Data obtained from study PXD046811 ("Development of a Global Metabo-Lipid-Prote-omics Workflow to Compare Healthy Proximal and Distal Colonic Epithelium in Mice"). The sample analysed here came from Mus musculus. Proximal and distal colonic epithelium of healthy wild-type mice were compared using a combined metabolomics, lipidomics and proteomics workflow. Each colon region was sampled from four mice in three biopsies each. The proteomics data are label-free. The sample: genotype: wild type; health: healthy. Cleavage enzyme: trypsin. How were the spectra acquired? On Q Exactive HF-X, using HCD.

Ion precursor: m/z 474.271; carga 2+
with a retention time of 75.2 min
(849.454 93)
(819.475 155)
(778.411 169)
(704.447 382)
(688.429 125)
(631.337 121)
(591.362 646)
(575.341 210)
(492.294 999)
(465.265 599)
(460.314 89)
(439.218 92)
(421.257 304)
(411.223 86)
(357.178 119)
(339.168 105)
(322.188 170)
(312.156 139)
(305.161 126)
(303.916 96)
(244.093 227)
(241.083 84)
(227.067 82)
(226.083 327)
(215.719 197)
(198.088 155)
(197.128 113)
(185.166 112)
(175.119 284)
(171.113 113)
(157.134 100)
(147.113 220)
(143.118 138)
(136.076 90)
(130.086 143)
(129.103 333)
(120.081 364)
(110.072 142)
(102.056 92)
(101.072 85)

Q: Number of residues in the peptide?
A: It contains 8 residues.

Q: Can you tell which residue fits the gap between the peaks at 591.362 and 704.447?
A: It works out to 113.085, which fits leucine or isoleucine (L/I) (residue mass 113.084).

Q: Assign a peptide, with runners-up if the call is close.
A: QDIVAVFR (0.99)

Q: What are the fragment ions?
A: y4 492.29, y5 591.36, precursor-H2O++ 465.27, y6 704.45, Imm-F 120.08, b2-H2O 226.08, y3 421.26, y1 175.12, b2 244.09, y2 322.19, y7 819.48, internal VA-CO 143.12, y2-NH3 305.16, b3 357.18, internal VA 171.11, b3-H2O 339.17, b4-NH3 439.22, a1 101.07, b2-NH3 227.07

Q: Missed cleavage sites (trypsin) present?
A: No.